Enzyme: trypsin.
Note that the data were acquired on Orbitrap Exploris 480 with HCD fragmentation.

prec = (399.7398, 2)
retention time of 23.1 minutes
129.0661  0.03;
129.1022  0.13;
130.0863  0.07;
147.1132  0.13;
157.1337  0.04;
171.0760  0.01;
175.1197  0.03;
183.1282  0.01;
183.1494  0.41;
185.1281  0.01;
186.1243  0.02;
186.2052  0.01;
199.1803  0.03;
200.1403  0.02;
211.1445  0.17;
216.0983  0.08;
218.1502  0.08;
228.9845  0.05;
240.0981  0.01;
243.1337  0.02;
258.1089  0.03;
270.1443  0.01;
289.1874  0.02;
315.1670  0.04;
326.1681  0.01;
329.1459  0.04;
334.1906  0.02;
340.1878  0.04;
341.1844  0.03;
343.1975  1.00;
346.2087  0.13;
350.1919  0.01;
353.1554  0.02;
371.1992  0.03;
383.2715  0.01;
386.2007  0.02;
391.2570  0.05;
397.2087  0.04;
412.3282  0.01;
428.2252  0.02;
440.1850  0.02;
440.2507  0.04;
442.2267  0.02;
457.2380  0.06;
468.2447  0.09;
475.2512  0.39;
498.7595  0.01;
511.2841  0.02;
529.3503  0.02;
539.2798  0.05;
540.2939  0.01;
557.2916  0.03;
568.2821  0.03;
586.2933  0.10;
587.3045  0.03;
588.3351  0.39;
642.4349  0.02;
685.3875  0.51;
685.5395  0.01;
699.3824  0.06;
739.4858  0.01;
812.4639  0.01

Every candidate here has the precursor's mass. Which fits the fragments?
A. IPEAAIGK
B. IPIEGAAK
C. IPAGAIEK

Best fit: B

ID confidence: high, 99%
Fragment ions: [(147.1132, "y1"), (218.1502, "y2"), (289.1874, "y3"), (346.2087, "y4"), (475.2512, "y5"), (588.3351, "y6"), (685.3875, "y7"), (343.1975, "y7++"), (211.1445, "b2"), (129.1022, "y1-H2O"), (130.0863, "y1-NH3"), (200.1403, "y2-H2O"), (457.2380, "y5-H2O"), (334.1906, "y7-H2O++"), (183.1494, "a2"), (129.0661, "int(GA)"), (240.0981, "int(EGA-H2O)"), (243.1337, "int(IE)"), (258.1089, "int(EGA)"), (329.1459, "int(EGAA)"), (340.1878, "int(PIE)"), (397.2087, "int(PIEG)"), (468.2447, "int(PIEGA)"), (539.2798, "int(PIEGAA)")]
Further peaks fit a co-eluting peptide: TNVAIIGTGHSK/3 at m/z 399.89, with b2 216.0983, b3 315.1670, b4 386.2007, y4 428.2252, y6 586.2933, y7 699.3824, y8 812.4639